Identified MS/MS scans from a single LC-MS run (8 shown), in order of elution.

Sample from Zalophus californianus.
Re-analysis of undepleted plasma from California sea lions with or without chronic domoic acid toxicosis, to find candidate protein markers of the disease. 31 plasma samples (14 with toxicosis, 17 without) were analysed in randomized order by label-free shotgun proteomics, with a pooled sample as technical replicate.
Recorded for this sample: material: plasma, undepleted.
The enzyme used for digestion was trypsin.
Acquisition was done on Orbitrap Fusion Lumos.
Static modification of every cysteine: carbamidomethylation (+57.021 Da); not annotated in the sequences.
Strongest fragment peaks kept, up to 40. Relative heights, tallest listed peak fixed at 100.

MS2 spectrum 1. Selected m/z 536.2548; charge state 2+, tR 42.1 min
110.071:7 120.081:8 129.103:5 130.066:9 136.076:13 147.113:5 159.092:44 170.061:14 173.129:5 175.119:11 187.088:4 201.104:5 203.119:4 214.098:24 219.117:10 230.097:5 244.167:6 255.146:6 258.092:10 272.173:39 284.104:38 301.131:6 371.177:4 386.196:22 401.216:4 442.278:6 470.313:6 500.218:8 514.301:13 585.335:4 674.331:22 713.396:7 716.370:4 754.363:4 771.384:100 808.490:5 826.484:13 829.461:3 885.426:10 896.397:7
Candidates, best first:
1) WNPCLEPR (high, 99%)
Identified fragments:
  175.12 y1
  272.17 y2
  401.22 y3
  514.30 y4
  674.33 y5
  771.38 y6
  386.20 y6++
  885.43 y7
  301.13 b2
  255.15 y2-NH3
  754.36 y6-NH3
  284.10 b2-NH3
  230.10 int PC-CO
  258.09 int PC
  371.18 int PCL
  500.22 int PCLE
  159.09 W immonium

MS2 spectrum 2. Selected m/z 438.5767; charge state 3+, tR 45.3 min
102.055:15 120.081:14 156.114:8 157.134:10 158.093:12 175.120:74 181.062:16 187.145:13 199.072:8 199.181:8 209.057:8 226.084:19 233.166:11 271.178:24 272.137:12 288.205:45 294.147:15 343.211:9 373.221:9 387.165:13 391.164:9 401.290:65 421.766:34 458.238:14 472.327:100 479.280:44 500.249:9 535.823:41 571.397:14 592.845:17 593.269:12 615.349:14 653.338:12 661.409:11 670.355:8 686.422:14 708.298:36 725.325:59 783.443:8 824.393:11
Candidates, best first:
1) ENLDRDVALLR (high, 99%)
Identified fragments:
  175.12 y1
  288.21 y2
  401.29 y3
  472.33 y4
  571.40 y5
  686.42 y6
  421.77 y7++
  479.28 y8++
  535.82 y9++
  592.85 y10++
  158.09 y1-NH3
  271.18 y2-NH3
  226.08 b2-H2O
  725.33 b6-H2O
  824.39 b7-H2O
  102.06 a1
  272.14 int DR
  387.17 int DRD
  500.25 int LDRD

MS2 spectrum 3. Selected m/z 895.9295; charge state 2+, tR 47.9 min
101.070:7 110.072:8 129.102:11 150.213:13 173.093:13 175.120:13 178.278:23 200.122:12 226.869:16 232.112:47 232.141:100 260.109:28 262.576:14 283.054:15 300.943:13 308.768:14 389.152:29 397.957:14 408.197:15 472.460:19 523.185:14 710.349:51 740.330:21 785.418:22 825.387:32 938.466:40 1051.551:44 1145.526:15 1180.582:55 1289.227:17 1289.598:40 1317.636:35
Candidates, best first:
1) DKTEHELLDSYIDGR (high, 98%)
Identified fragments:
  175.12 y1
  232.14 y2
  710.35 y6
  825.39 y7
  938.47 y8
  1051.55 y9
  1180.58 y10
  1317.64 y11
  740.33 b6
  110.07 H immonium

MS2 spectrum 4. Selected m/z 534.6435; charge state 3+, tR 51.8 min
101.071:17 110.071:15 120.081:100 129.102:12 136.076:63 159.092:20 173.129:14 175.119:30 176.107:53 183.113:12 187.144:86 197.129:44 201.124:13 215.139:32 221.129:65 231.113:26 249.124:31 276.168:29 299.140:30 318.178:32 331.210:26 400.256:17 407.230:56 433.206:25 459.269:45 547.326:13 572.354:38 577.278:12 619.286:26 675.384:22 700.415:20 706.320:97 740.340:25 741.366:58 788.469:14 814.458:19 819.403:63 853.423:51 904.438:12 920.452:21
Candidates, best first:
1) KGTIFQLNQLQGVR (high, 99%)
Identified fragments:
  175.12 y1
  331.21 y3
  459.27 y4
  572.35 y5
  700.42 y6
  814.46 y7
  400.26 b4
  547.33 b5
  675.38 b6
  788.47 b7
  101.07 Q immonium
  120.08 F immonium

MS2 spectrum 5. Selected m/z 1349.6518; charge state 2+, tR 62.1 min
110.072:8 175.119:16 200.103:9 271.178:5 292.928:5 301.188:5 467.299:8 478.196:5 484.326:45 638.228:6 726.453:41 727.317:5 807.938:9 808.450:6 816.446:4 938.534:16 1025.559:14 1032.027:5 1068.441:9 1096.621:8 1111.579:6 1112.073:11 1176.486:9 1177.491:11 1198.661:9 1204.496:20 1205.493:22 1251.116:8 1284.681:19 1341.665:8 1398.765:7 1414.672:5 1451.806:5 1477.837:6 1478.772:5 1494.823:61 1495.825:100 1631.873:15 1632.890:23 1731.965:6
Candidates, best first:
1) AQYDCLGCVHPISTASPDLEPVLR (high, 99%)
Identified fragments:
  175.12 y1
  484.33 y4
  726.45 y6
  938.53 y8
  1025.56 y9
  1096.62 y10
  1284.68 y12
  1494.82 y14
  1631.87 y15
  816.45 y15++
  200.10 b2
  478.20 b4
  638.23 b5
  1204.50 b10
  271.18 y2-NH3
  467.30 y4-NH3
  807.94 y15-NH3++
  110.07 H immonium
  1205.49 b10 isotope
  1495.83 y14 isotope
  1632.89 y15 isotope

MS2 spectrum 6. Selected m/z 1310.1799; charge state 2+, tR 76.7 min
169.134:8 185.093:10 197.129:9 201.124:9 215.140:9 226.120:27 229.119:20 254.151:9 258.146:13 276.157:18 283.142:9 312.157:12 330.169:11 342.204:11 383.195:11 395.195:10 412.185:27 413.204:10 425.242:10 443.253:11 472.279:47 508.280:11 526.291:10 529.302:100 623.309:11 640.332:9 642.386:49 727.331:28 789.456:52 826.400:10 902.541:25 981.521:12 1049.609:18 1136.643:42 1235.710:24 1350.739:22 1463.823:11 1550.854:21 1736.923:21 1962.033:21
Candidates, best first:
1) LDLTTNPQGESLDVSFLFLGPVEK (high, 99%)
Identified fragments:
  276.16 y2
  472.28 y4
  529.30 y5
  642.39 y6
  789.46 y7
  902.54 y8
  1049.61 y9
  1136.64 y10
  1235.71 y11
  1350.74 y12
  1463.82 y13
  1550.85 y14
  1736.92 y16
  1962.03 y18
  981.52 y18++
  229.12 b2
  342.20 b3
  443.25 b4
  258.15 y2-H2O
  425.24 b4-H2O
  526.29 b5-H2O
  640.33 b6-H2O
  201.12 a2
  169.13 int PV-CO
  197.13 int PV
  215.14 int LT
  226.12 int PQ
  254.15 int GPV
  283.14 int PQG
  312.16 int DLT-H2O
  330.17 int DLT
  383.20 int GPVE
  412.19 int PQGE

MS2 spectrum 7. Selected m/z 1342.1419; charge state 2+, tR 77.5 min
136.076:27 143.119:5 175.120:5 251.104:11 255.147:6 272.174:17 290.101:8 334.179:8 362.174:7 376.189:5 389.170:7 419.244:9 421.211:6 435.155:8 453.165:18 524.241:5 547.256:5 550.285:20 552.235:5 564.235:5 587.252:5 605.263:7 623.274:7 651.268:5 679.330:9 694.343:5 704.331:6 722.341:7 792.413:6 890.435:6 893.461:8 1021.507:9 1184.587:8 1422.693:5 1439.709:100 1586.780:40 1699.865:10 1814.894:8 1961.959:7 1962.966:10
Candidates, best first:
1) GIYSSDVFDIFPGTYQTLEMFPR (high, 99%)
Identified fragments:
  175.12 y1
  272.17 y2
  419.24 y3
  550.29 y4
  679.33 y5
  792.41 y6
  893.46 y7
  1184.59 y9
  1439.71 y12
  1586.78 y13
  1699.87 y14
  1814.89 y15
  1961.96 y16
  334.18 b3
  421.21 b4
  623.27 b6
  722.34 b7
  255.15 y2-NH3
  1422.69 y12-NH3
  605.26 b6-H2O
  704.33 b7-H2O
  143.12 a2
  694.34 a7
  251.10 int YS
  290.10 int SSD
  362.17 int DVF
  376.19 int FDI
  389.17 int SSDV
  453.17 int YSSD
  547.26 int PGTYQ
  136.08 Y immonium
  1962.97 y16 isotope

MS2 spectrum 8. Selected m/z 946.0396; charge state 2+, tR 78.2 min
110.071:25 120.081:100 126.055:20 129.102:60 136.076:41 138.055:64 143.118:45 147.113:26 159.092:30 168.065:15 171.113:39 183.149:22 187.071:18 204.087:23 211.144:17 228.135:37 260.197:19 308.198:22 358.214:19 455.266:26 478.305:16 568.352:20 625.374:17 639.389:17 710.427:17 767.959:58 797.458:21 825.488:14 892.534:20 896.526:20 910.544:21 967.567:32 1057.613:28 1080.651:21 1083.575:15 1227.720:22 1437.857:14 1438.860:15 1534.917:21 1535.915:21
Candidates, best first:
1) AVGEPPLFLAASIFFAIK (high, 99%)
Identified fragments:
  147.11 y1
  260.20 y2
  478.31 y4
  625.37 y5
  825.49 y7
  896.53 y8
  967.57 y9
  1080.65 y10
  1227.72 y11
  1437.86 y13
  1534.92 y14
  767.96 y14++
  171.11 b2
  228.14 b3
  129.10 y1-H2O
  710.43 y13-H2O++
  143.12 a2
  183.15 int PL-CO
  187.07 int GE
  211.14 int PL
  308.20 int PPL
  358.21 int PLF
  455.27 int PPLF
  568.35 int PPLFL
  639.39 int PPLFLA
  120.08 F immonium
  1438.86 y13 isotope
  1535.92 y14 isotope